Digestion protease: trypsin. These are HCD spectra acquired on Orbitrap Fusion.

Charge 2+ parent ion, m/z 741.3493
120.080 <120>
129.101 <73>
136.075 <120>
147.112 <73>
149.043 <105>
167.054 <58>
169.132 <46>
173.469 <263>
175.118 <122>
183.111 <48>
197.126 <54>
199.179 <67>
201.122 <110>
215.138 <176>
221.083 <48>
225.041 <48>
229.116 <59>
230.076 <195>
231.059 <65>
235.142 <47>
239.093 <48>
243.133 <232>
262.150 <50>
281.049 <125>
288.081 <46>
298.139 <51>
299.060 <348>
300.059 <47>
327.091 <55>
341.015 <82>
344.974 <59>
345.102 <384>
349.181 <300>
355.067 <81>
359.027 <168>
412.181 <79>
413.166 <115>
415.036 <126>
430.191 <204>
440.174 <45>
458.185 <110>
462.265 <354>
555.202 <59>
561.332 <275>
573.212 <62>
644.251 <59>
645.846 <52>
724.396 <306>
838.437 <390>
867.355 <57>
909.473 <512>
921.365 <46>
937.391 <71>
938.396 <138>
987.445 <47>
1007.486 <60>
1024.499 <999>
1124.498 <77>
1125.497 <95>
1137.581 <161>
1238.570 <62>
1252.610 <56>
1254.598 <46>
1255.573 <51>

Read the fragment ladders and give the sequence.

Precursor m/z = 741.3493, charge = 2+, neutral mass = 1480.684 Da.

y series, C-terminal end first, starting from the mass of water plus a proton (19.018):
y1 175.118: +156.100 = R
y2 262.150: +87.032 = S
y3 349.181: +87.031 = S
y4 462.265: +113.084 = L/I
y5 561.332: +99.067 = V
y6 724.396: +163.064 = Y
y7 838.437: +114.041 = N
y8 909.473: +71.036 = A
y9 1024.499: +115.026 = D
y10 1137.581: +113.082 = L/I
y11 1252.610: +115.029 = D
Between the last y ion and the whole peptide (MH+): 229.08 = a gap (could be D + N, in either order)

b series, reading in from the N-terminus, initial value a proton (1.007):
b(n) 230.076: +229.069 = a gap (could be D + N, in either order)
b(n) 345.102: +115.026 = D
b(n) 458.185: +113.083 = L/I
b(n) 573.212: +115.027 = D
b(n) 644.251: +71.039 = A

Partial sequence: (229.069 Da)DLDANYVLSSR. L is written for L/I.

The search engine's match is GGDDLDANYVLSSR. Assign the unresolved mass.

- GGD: calculated 229.070, observed 229.069
The whole peptide comes to 1480.679 Da, against 1480.684 measured.

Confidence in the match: 0.99
Interpreted peaks:
136.075  immonium Y
175.118  y1
183.111  internal-LS-H2O
201.122  internal-LS
229.116  internal-DL
230.076  b3
231.059  internal-DD
262.150  y2
288.081  internal-GDD
327.091  b4-H2O
345.102  b4
349.181  y3
430.191  a5
440.174  b5-H2O
458.185  b5
462.265  y4
555.202  b6-H2O
561.332  y5
573.212  b6
644.251  b7
724.396  y6
838.437  y7
909.473  y8
1024.499  y9
1137.581  y10
1252.610  y11